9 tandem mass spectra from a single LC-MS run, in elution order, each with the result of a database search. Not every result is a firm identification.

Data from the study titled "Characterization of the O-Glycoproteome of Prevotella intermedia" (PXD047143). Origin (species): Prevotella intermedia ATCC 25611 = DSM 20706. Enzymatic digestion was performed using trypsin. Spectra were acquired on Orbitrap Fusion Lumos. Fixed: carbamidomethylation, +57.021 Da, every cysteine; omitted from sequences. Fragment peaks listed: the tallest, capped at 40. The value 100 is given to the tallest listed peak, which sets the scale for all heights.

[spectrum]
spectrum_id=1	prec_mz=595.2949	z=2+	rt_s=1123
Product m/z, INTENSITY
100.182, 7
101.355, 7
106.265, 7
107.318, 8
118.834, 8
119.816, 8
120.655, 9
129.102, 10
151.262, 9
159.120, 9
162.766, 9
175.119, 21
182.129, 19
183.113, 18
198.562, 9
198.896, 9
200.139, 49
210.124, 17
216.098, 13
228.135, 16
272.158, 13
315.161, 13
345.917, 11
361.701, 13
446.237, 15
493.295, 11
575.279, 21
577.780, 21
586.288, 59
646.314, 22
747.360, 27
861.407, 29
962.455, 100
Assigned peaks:
- y1, 175.119
- y3, 446.237
- y4, 575.279
- y5, 646.314
- y6, 747.360
- y7, 861.407
- y8, 962.455
- b2, 228.135
- b2-H2O, 210.124
- a2, 200.139
- prec-H2O++, 586.288
- int(TN), 216.098
Suggested sequence: QVTNTAEQE(+14.02)R
Probability: 85%
Competing matches: QVTNTAE(+14.02)QER (5%)
The peaks do not settle the modification site.

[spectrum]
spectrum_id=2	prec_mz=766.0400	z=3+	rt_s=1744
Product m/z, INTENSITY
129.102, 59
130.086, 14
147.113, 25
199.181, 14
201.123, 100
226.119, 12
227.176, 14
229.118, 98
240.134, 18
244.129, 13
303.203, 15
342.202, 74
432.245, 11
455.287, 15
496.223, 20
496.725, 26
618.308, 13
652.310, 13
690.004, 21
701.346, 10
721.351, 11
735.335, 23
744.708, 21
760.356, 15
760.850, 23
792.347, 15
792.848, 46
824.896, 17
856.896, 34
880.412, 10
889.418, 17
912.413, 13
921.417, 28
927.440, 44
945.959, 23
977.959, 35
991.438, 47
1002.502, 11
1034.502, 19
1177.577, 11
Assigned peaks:
- y1, 147.113
- y3, 303.203
- y4, 432.245
- y6, 618.308
- y9, 991.438
- y9++, 496.223
- y14++, 792.347
- b2, 229.118
- b3, 342.202
- b4, 455.287
- y1-H2O, 129.102
- y1-NH3, 130.086
- y7-CH4SO, 701.346
- y9-CH4SO, 927.440
- a2, 201.123
- int(II-CO), 199.181
- int(II), 227.176
- int(KN(+0.98)), 244.129
- y9++ isotope, 496.725
- y14++ isotope, 792.848
Suggested sequence: DIIIEKN(+0.98)AYDKPEM(+15.99)GEEGVK isolated at M+1
Probability: 90%

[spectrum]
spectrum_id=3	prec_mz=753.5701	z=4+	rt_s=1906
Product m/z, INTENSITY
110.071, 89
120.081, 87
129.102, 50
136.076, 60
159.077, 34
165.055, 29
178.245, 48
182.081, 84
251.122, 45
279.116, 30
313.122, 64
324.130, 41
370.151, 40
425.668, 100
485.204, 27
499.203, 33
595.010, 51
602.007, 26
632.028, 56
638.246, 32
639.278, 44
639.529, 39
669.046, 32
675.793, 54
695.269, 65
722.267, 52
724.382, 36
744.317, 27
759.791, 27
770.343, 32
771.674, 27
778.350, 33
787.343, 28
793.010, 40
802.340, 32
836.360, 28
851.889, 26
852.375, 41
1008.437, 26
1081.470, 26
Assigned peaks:
- y1, 182.081
- y2, 313.122
- y5, 744.317
- y16++, 1081.470
- b3, 324.130
- b6, 722.267
- b7++, 425.668
- b8++, 499.203
- b10++, 638.246
- b11++, 695.269
- b12++, 759.791
- b19+++, 802.340
- a2, 159.077
- int(FM-CO), 251.122
- int(FM), 279.116
- imm. H, 110.071
- imm. F, 120.081
- imm. Y, 136.076
Suggested sequence: GEHM(+15.99)NHQFYDNEQDKIHQHFFMY
Probability: 90%
Competing matches: GEHMNH(+15.99)QFYDNEQDKIHQHFFMY (5%)
The peaks do not settle the modification site.

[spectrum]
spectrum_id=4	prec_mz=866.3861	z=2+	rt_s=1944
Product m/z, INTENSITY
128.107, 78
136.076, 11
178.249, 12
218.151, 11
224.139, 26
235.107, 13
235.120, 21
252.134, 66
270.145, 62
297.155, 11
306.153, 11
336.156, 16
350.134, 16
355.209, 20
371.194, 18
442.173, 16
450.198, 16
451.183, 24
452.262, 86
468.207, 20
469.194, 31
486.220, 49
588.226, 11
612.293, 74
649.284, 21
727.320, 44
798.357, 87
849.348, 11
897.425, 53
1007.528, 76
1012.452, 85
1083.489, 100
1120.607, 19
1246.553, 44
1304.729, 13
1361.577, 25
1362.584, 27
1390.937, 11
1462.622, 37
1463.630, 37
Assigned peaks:
- y2, 218.151
- y3, 355.209
- y4, 452.262
- y5, 612.293
- y6, 727.320
- y7, 798.357
- y8, 897.425
- y9, 1012.452
- y10, 1083.489
- y11, 1246.553
- y12, 1361.577
- y13, 1462.622
- b2, 270.145
- b3, 371.194
- b4, 486.220
- b5, 649.284
- b2-H2O, 252.134
- b4-H2O, 468.207
- b4-NH3, 469.194
- a1, 128.107
- int(YA), 235.107
- int(PH), 235.120
- int(DYA), 350.134
- int(TDYA), 451.183
- imm. Y, 136.076
- y12 isotope, 1362.584
- y13 isotope, 1463.630
Suggested sequence: (+42.01)-LNTDYADVADCPHAK
Probability: 80%

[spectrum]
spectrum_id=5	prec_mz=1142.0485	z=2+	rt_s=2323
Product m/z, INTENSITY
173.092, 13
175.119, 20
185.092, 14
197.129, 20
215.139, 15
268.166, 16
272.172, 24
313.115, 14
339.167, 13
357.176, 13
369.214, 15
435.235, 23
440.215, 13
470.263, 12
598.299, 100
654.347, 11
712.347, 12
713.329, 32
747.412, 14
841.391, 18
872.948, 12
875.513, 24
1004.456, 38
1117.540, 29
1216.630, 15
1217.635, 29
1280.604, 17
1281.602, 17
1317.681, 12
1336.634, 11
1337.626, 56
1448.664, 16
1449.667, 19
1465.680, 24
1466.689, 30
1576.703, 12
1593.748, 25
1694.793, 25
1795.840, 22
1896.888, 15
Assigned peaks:
- y1, 175.119
- y2, 272.172
- y3, 435.235
- y4, 598.299
- y5, 713.329
- y6, 841.391
- y7, 1004.456
- y8, 1117.540
- y9, 1280.604
- y10, 1337.626
- y11, 1465.680
- y12, 1593.748
- y13, 1694.793
- y14, 1795.840
- y15, 1896.888
- b2, 215.139
- y11-NH3, 1448.664
- y12-NH3, 1576.703
- b2-H2O, 197.129
- b3-H2O, 268.166
- b4-H2O, 369.214
- b5-H2O, 470.263
- int(TA), 173.092
- y9 isotope, 1281.602
- y11-NH3 isotope, 1449.667
- y11 isotope, 1466.689
Suggested sequence: ITATTTTQQGYLYQN(+0.98)YYPR
Probability: 90%
Competing matches: ITATTTTQQGYLYQ(+0.98)NYYPR (10%)
The peaks do not settle the modification site.

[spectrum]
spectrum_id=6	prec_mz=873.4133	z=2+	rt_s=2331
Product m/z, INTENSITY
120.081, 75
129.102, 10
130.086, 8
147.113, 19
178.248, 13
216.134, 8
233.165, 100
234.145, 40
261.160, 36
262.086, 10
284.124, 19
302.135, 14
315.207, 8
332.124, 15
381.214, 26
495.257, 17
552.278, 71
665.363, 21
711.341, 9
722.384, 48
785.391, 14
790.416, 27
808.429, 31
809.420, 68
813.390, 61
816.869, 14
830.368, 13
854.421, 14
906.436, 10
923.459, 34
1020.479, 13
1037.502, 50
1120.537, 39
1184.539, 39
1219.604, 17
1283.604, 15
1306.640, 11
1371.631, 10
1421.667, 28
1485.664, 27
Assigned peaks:
- y1, 147.113
- y2, 234.145
- y3, 381.214
- y4, 495.257
- y5, 552.278
- y6, 665.363
- y7, 722.384
- y8, 809.420
- y9, 923.459
- y10, 1037.502
- y11, 1184.539
- y12, 1283.604
- b2, 261.160
- y1-H2O, 129.102
- y1-NH3, 130.086
- y2-H2O, 216.134
- y9-NH3, 906.436
- y10-NH3, 1020.479
- y11-CH4SO, 1120.537
- y12-CH4SO, 1219.604
- y13-CH4SO, 1306.640
- a2, 233.165
- int(M(+15.99)N), 262.086
- imm. F, 120.081
Suggested sequence: LFNSVM(+15.99)NNSGLGNFSK isolated at M+1
Probability: 65%
Competing matches: LFNSVM(+15.99)S(+27.99)NSGLGNFSK (15%); LFNS(+27.99)VM(+15.99)SNSGLGNFSK (5%)

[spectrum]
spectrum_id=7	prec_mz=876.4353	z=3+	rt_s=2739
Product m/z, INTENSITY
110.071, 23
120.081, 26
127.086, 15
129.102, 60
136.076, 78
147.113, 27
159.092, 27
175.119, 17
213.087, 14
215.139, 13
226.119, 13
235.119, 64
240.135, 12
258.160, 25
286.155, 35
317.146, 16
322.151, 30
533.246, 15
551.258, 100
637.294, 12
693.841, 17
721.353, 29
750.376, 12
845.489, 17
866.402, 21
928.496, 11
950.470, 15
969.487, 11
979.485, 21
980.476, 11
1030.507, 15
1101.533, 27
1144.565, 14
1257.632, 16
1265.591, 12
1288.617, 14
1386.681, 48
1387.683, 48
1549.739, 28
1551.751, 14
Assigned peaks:
- y3, 317.146
- y5, 551.258
- y8, 866.402
- y9, 979.485
- b2, 286.155
- b10, 1144.565
- b11, 1257.632
- b12, 1386.681
- b12++, 693.841
- b13, 1549.739
- y2-NH3, 213.087
- y5-H2O, 533.246
- b18-NH3++, 1030.507
- a2, 258.160
- int(IT), 215.139
- int(PH), 235.119
- int(PHS), 322.151
- imm. H, 110.071
- imm. Y, 136.076
- imm. W, 159.092
- b12 isotope, 1387.683
Suggested sequence: VWAGNARPEYLEYVITVDPHSPN
Probability: 90%

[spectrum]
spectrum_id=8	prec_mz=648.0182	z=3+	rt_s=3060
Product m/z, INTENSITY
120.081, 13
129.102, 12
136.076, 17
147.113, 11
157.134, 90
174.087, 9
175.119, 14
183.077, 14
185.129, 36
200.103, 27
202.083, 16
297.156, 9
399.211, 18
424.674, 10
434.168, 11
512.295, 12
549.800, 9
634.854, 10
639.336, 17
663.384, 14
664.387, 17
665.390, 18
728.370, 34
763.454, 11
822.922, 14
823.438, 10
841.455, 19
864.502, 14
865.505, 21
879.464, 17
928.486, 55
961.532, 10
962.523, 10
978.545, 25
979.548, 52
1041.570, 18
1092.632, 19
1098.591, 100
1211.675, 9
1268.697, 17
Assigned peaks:
- y1, 175.119
- y3, 399.211
- y4, 512.295
- y6, 728.370
- y7, 841.455
- y8, 928.486
- y9, 1041.570
- y10, 1098.591
- y10++, 549.800
- y11, 1211.675
- y12, 1268.697
- y12++, 634.854
- y15++, 822.922
- y16++, 879.464
- b2, 185.129
- y7-H2O, 823.438
- a2, 157.134
- int(DFNG), 434.168
- imm. F, 120.081
Suggested sequence: AILDFNGIGLSLSEISHR
Probability: 99%

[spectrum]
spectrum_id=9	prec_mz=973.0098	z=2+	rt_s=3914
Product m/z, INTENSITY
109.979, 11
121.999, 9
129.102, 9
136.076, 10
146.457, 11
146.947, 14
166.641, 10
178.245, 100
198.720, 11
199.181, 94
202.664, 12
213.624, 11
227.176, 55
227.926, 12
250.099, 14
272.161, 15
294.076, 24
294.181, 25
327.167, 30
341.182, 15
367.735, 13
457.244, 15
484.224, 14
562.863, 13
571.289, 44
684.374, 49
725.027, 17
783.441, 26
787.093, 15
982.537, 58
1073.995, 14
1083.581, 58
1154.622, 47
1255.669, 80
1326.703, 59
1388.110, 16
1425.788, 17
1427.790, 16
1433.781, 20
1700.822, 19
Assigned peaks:
- y2, 294.181
- y3, 457.244
- y4, 571.289
- y5, 684.374
- b2, 227.176
- y1-H2O, 129.102
- a2, 199.181
- int(ITG), 272.161
- imm. Y, 136.076
Suggested sequence: LITGCVATATAQALNYFK isolated at M+3
Probability: 70%